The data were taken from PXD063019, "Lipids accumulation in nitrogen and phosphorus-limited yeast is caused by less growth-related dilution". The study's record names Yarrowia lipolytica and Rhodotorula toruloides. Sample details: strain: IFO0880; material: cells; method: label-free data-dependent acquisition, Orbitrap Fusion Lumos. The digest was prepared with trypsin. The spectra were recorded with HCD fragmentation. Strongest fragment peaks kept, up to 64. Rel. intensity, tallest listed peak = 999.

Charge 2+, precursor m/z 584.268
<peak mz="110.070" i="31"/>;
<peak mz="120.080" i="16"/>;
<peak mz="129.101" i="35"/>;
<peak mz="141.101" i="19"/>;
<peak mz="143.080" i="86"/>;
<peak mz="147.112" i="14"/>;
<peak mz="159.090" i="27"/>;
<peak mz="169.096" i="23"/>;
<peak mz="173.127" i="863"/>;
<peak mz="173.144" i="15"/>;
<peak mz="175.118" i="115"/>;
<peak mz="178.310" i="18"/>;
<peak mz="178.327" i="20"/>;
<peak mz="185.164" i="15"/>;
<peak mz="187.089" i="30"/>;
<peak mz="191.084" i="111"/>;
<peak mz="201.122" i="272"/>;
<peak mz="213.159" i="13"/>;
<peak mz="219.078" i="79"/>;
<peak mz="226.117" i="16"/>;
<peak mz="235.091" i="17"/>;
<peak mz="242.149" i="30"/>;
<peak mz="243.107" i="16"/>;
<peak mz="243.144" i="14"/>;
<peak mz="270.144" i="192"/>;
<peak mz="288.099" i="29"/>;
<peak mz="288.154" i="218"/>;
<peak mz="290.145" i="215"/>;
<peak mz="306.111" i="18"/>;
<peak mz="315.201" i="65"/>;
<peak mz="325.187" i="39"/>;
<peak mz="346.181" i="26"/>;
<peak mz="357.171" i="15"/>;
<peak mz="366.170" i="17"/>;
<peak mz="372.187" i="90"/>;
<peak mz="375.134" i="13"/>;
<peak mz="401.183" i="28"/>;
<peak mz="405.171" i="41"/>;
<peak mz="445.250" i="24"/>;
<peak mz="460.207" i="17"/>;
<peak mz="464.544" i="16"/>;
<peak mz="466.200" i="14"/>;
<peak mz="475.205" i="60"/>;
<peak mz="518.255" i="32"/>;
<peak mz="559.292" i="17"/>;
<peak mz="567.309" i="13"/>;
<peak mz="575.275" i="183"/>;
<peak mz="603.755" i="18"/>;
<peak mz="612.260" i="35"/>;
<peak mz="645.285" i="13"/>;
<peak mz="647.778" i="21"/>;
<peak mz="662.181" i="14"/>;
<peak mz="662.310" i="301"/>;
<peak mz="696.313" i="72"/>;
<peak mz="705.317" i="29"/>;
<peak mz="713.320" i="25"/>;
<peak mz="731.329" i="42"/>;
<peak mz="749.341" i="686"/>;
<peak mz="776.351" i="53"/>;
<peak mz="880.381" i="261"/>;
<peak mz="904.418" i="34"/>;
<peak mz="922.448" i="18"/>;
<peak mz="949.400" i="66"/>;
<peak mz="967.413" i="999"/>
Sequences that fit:
#1 SLSMSSGLDDR (very high, 99%)
Modifications: none
Intensity explained: 81%
Bond coverage: 9 of 10
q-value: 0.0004
Precursor neutral mass: 1166.521 Da
Labelled peaks: 173.127 is a2, 175.118 is y1, 191.084 is SM-CO internal, 201.122 is b2, 219.078 is SM internal, 270.144 is b3-H2O, 288.099 is SMS-H2O internal, 288.154 is b3, 290.145 is y2, 306.111 is SMS internal, 366.170 is y7-H2O^2, 401.183 is b4-H2O, 405.171 is y3, 475.205 is y9-H2O^2, 518.255 is y4, 575.275 is y5, 645.285 is y6-NH3, 662.310 is y6, 731.329 is y7-H2O, 749.341 is y7, 880.381 is y8, 949.400 is y9-H2O, 967.413 is y9